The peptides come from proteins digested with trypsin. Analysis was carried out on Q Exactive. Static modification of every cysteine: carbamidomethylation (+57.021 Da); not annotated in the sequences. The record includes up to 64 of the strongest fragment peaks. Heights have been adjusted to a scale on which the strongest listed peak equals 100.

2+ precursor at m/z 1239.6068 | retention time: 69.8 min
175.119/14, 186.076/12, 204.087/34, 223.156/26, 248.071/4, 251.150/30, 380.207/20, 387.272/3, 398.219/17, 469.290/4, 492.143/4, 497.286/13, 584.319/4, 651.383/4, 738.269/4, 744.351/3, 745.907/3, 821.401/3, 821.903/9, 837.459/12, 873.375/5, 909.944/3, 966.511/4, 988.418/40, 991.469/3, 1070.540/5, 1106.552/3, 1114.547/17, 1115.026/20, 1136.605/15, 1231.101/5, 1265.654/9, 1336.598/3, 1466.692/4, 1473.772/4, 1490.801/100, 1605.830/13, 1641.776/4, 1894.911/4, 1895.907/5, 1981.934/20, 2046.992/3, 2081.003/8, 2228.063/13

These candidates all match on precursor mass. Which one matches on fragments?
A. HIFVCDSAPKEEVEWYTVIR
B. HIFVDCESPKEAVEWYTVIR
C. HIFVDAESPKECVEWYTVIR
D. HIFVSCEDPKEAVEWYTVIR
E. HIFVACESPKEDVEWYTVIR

D; HIFVSCEDPKEAVEWYTVIR. b and y ion matches: 14 for A, 19 for B, 14 for C, 23 for D and 14 for E.

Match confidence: confident, 99%
Peak identities:
m/z 175.12: y1+
m/z 223.16: a2+
m/z 248.07: int(SC)
m/z 251.15: b2+
m/z 380.21: b3-H2O+
m/z 387.27: y3+
m/z 398.22: b3+
m/z 469.29: a4+
m/z 492.14: int(SCED)
m/z 497.29: b4+
m/z 584.32: b5+
m/z 651.38: y5+
m/z 744.35: b6+
m/z 745.91: y12++
m/z 837.46: y6+
m/z 966.51: y7+
m/z 988.42: b8+
m/z 991.47: y16++
m/z 1114.55: y18++
m/z 1136.61: y9+
m/z 1231.10: prec-NH3++
m/z 1265.65: y10+
m/z 1473.77: y12-NH3+
m/z 1490.80: y12+
m/z 1605.83: y13+
m/z 1641.78: b14+
m/z 1894.91: y15+
m/z 1895.91: y15+ isotope
m/z 1981.93: y16+
m/z 2081.00: y17+
m/z 2228.06: y18+